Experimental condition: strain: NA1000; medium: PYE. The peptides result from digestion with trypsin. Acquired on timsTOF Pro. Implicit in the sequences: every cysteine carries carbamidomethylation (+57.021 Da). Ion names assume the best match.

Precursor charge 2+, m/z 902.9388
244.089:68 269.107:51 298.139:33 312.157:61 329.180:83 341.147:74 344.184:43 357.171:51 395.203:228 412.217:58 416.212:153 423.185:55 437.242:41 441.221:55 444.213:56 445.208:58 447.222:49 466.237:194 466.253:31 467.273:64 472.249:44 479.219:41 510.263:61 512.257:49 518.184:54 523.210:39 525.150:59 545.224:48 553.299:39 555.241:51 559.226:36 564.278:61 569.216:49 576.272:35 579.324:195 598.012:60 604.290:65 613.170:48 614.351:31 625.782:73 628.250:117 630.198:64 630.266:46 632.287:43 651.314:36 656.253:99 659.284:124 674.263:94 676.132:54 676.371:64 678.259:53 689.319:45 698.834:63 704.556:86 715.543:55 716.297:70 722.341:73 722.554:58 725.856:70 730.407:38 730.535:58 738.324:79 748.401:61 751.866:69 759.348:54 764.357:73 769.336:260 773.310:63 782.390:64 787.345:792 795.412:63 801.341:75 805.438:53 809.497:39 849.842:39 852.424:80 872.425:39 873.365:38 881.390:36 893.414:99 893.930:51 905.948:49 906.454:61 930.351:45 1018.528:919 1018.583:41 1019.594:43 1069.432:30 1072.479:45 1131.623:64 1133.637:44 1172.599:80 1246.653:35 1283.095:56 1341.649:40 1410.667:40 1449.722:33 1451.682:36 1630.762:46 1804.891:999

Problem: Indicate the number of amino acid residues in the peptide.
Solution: Residue count: 17.

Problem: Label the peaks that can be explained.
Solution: [(395.203, "y3 +GYR"), (466.237, "y4 +A"), (579.324, "y5 +I"), (1018.528, "y9"), (1131.623, "y10 +L"), (1246.653, "y11 +D"), (244.089, "b3 +GAD"), (357.171, "b4 +L"), (444.213, "b5 +S"), (559.226, "b6 +D"), (674.263, "b7 +D"), (787.345, "b8 +L"), (1410.667, "b14"), (1630.762, "b16 +GY"), (656.253, "b7-H2O"), (769.336, "b8-H2O"), (329.180, "a4"), (416.212, "a5"), (759.348, "a8"), (893.930, "parent-H2O²⁺"), (341.147, "int(PDQ)"), (553.299, "int(PDQVI)")]

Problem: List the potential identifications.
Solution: GADLSDDLPDQVIAGYR
Estimated probability: 0.99

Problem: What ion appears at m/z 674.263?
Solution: The ion at m/z 674.263 is b7, corresponding to the first 7 residues (GADLSDD), charge 1+.